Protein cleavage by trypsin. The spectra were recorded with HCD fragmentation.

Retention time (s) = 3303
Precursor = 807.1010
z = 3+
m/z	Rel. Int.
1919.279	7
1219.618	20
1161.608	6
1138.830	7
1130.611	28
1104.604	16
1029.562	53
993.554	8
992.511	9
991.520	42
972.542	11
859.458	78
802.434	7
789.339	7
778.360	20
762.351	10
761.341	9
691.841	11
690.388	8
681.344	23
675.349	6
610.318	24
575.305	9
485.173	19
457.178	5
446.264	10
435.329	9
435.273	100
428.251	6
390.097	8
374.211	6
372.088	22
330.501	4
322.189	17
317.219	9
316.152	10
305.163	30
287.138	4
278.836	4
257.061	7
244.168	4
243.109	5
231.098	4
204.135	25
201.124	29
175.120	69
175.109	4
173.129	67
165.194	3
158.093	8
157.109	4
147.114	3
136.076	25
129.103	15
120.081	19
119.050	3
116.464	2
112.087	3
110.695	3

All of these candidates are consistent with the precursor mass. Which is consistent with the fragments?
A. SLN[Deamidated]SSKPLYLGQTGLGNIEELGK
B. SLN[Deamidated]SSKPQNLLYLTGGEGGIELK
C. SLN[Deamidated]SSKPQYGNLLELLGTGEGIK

A
In terms of matched b and y ions, the counts are 14 for A, 5 for B and 5 for C.

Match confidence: very strong
Peak labels:
859.458,y8
173.129,a2
1029.562,y10
991.520,b9
201.124,b2
1130.611,y11
136.076,Y immonium
204.135,y2
1104.604,b10
129.103,y1-18
972.542,y9
316.152,b3
446.264,y4
317.219,y3
575.305,y5
802.434,y7
428.251,y4-18
374.211,PLY internal
287.138,GQT internal
147.114,y1